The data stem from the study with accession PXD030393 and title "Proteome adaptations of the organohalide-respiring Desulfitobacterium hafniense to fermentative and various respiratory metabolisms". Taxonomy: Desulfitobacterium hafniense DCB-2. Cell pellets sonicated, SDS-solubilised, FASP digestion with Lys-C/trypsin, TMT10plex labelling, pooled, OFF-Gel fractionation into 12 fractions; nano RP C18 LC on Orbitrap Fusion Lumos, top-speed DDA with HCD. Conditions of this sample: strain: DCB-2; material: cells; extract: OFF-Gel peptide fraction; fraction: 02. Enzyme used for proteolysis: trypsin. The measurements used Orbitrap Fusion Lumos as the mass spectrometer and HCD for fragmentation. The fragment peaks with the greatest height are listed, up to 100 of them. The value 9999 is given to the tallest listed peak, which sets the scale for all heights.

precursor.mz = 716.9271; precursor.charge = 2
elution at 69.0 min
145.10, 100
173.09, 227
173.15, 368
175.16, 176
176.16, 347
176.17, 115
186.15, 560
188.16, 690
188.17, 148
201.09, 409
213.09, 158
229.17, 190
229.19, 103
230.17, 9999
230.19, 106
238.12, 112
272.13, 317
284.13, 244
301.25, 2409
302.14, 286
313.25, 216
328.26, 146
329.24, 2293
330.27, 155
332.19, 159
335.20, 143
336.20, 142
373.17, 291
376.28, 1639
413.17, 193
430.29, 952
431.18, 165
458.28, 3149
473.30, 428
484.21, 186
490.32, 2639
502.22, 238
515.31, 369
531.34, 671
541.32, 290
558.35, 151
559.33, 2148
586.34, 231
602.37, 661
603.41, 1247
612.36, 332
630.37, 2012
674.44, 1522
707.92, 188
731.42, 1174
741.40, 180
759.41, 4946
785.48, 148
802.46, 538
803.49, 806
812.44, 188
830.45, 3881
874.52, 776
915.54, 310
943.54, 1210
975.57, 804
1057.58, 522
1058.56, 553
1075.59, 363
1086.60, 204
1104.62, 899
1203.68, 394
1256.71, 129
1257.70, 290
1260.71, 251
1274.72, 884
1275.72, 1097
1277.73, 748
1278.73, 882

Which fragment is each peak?
376.28 is y(1) +K(+229.16) | 490.32 is y(2) +N | 603.41 is y(3) +I | 674.44 is y(4) +A | 803.49 is y(5) +E | 874.52 is y(6) +A | 975.57 is y(7) +T | 1104.62 is y(8) +E | 329.24 is b(1) +(+229.16)-V | 458.28 is b(2) +E | 559.33 is b(3) +T | 630.37 is b(4) +A | 759.41 is b(5) +E | 830.45 is b(6) +A | 943.54 is b(7) +I | 1057.58 is b(8) +N | 473.30 is y(2)-NH3 | 785.48 is y(5)-H2O | 1086.60 is y(8)-H2O | 541.32 is b(3)-H2O | 612.36 is b(4)-H2O | 741.40 is b(5)-H2O | 812.44 is b(6)-H2O | 301.25 is a(1) | 430.29 is a(2) | 531.34 is a(3) | 602.37 is a(4) | 731.42 is a(5) | 802.46 is a(6) | 915.54 is a(7) | 707.92 is precursor-H2O(2+) | 145.10 is int TA-CO | 173.09 is int TA | 201.09 is int AE | 272.13 is int AEA | 284.13 is int ETA-H2O | 302.14 is int ETA | 373.17 is int TAEA | 431.18 is int ETAE | 230.17 is whole tag

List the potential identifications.
(+229.16)-VETAEAINK(+229.16) (0.99)

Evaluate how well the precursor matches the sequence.
The calculated value is m/z 716.9242, and the resulting error is +4.0 ppm.

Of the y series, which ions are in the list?
y1, y2, y3, y4, y5, y6, y7 and y8.

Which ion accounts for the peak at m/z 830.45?
The peak at m/z 830.45 is the ion b(6), which here means the first 6 residues (VETAEA), charge 1+.

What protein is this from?
Putative cell wall binding repeat 2-containing protein (Dhaf_4483, B8FWI6), residues 139 to 147.